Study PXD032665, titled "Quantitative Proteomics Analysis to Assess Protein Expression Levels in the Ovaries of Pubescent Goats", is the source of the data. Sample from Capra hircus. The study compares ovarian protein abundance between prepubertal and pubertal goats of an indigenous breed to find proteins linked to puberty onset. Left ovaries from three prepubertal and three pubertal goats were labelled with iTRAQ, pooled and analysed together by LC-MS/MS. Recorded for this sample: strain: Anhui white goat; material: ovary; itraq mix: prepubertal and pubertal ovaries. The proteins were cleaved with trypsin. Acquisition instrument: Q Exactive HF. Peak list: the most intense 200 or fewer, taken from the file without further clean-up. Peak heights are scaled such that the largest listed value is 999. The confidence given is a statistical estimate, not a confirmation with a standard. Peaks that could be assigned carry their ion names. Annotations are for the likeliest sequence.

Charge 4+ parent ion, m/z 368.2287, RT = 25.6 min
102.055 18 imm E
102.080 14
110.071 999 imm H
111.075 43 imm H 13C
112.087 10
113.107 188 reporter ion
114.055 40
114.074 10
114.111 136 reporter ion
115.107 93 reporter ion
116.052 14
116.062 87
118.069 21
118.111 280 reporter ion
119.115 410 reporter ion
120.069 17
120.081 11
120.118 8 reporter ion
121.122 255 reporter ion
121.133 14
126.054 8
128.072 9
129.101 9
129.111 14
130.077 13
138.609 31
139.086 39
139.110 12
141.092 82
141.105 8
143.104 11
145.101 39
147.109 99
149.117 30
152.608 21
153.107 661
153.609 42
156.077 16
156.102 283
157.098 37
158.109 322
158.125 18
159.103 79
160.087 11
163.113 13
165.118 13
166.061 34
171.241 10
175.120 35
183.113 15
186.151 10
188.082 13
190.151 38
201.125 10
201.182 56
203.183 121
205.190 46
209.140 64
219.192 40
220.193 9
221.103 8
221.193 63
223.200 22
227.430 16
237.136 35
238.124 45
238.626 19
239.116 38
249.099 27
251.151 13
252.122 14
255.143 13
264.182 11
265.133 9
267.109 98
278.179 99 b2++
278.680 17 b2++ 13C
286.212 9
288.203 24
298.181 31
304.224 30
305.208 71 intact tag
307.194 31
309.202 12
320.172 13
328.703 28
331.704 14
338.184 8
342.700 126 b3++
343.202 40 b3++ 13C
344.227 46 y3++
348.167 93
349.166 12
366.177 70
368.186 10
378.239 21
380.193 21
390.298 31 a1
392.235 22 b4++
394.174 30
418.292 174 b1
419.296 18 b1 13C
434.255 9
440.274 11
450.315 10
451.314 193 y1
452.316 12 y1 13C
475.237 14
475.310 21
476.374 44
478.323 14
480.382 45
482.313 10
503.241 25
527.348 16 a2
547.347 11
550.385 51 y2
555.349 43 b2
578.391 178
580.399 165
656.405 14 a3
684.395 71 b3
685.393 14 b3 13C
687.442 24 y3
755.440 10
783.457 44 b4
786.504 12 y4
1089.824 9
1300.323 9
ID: (+304.21)-IHEVHVK(+304.21), probability 0.99
Mods: an iTRAQ 8-plex tag on the N-terminus and an iTRAQ 8-plex tag on K7
Elemental formula: C53[13C]14H112N18[15N]2O16
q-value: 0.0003
Precursor neutral mass: 1468.886 Da
Order not fixed by the main ion series: none